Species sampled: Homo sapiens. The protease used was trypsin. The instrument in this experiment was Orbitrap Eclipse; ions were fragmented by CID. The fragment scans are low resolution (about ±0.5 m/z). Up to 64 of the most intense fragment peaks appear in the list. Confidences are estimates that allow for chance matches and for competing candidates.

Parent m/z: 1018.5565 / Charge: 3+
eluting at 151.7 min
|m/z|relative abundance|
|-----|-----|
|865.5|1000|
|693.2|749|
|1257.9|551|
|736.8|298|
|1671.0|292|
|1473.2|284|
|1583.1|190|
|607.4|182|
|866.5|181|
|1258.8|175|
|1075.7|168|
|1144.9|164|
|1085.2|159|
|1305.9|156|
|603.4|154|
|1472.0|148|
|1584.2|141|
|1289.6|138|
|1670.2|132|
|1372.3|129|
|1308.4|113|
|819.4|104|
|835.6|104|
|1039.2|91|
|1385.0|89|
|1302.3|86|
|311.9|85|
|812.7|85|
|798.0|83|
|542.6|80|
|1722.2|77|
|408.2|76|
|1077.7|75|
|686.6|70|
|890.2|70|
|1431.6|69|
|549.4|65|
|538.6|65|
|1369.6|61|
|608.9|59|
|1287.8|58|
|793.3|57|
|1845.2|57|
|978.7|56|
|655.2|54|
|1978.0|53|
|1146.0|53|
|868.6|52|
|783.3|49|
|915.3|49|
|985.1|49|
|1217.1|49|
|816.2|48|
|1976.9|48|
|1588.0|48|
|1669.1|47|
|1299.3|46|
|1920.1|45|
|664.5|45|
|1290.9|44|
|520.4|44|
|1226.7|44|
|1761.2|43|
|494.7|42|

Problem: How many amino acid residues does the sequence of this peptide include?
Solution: 23 amino acid residues.

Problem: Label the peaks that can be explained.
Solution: y2 at 538.6, y5 at 865.5, y6 at 978.7, y7 at 1077.7, y9 at 1287.8, y10 at 1385.0, y10²⁺ at 693.2, y11 at 1472.0, y11²⁺ at 736.8, y12²⁺ at 793.3, b3 at 603.4, b8 at 1144.9, b9 at 1257.9, b12 at 1583.1, b13 at 1670.2, b13²⁺ at 835.6, b22²⁺ at 1302.3, y2-H2O at 520.4, y14-H2O²⁺ at 890.2, b6-H2O at 868.6, b12-H2O²⁺ at 783.3, y5 M+1 at 866.5, b8 M+1 at 1146.0, b12 M+1 at 1584.2

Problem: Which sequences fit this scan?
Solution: [+304.2071]-GLQPGEEELPDISPPIVIPDDSK[+304.2071]
Chance of being right: 99%

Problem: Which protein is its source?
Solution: Ubiquitin carboxyl-terminal hydrolase 13 (USP13, Q92995), residues 618 to 640.

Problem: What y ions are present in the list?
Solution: y2, y5, y6, y7, y9, y10, y11 and y12.

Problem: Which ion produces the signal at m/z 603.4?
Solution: The peak at m/z 603.4 is b3: the first 3 residues (GLQ), charge 1+.